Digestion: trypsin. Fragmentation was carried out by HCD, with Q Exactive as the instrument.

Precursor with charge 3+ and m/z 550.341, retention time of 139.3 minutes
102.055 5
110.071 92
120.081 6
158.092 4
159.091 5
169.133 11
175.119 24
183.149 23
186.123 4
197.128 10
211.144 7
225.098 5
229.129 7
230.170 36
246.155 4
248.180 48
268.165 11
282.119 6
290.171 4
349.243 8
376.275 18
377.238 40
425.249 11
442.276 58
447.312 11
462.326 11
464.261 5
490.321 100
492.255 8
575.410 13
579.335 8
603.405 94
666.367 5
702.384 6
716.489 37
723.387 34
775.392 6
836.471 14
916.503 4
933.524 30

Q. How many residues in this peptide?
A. The peptide has 13 residues.

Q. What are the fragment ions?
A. b2 490.321, b3 603.405, Imm-H 110.071, y4 442.276, b1 377.238, b4 716.489, whole tag 230.170, y7 723.387, y9 933.524, y1 175.119, IP-CO internal 183.149, y8 836.471, a3 575.410, PLG internal 268.165, a2 462.326, PV-CO internal 169.133, y4-NH3 425.249, PV internal 197.128, y5 579.335, a1 349.243, PLGSH internal 492.255, IP internal 211.144, y2-NH3 229.129, Imm-F 120.081, GSH internal 282.119, y6 666.367, SH internal 225.098, y2 246.155, y5^2+ 290.171, y1-NH3 158.092, y9-NH3 916.503

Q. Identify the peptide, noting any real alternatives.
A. [TMT6plex]-FLIIPLGSHPVAR 99%

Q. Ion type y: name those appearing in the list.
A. y1, y2, y4, y5, y6, y7, y8 and y9.

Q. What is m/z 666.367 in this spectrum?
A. The ion y6 accounts for m/z 666.367: the last 6 residues (SHPVAR), charge 1+.